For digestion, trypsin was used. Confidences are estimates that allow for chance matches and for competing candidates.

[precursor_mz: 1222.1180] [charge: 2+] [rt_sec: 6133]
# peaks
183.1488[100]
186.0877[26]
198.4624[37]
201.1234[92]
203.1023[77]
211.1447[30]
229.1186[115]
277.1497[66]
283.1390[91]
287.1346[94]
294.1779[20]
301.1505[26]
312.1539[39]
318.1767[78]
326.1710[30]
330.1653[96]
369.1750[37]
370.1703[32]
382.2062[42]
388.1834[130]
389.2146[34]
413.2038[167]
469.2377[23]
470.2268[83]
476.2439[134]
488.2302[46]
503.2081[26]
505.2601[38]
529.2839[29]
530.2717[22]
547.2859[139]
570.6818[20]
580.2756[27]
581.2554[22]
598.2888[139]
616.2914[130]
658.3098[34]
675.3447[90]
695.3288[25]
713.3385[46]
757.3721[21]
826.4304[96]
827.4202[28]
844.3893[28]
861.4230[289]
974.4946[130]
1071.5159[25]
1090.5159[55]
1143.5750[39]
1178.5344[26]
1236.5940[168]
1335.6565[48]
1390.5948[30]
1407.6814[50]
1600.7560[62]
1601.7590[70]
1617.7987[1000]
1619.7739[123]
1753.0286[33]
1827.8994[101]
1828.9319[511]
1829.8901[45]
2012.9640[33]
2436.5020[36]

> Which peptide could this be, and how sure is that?
DITTGQPIPNAVFDIWQASANGK (confident, 99%)

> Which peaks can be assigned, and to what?
- PI-CO internal, 183.1488
- GQ internal, 186.0877
- a2, 201.1234
- TT internal, 203.1023
- PI internal, 211.1447
- b2, 229.1186
- GQP internal, 283.1390
- TGQ internal, 287.1346
- y3-NH3, 301.1505
- b3-H2O, 312.1539
- y3, 318.1767
- b3, 330.1653
- PNAV internal, 382.2062
- TTGQ internal, 388.1834
- y4, 389.2146
- b4-H2O, 413.2038
- b5-H2O, 470.2268
- y5, 476.2439
- b5, 488.2302
- y6, 547.2859
- b6-H2O, 598.2888
- b6, 616.2914
- y7-NH3, 658.3098
- y7, 675.3447
- b7-H2O, 695.3288
- b7, 713.3385
- b8, 826.4304
- y8-NH3, 844.3893
- y8, 861.4230
- y9, 974.4946
- y10-H2O, 1071.5159
- y11, 1236.5940
- y12, 1335.6565
- y15-NH3, 1600.7560
- y15-NH3+i, 1601.7590
- y15, 1617.7987

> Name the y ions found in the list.
y3, y4, y5, y6, y7, y8, y9, y11, y12 and y15.

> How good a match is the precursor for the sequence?
+1.4 ppm, based on a calculated m/z of 1222.1162.

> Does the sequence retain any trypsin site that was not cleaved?
There are none.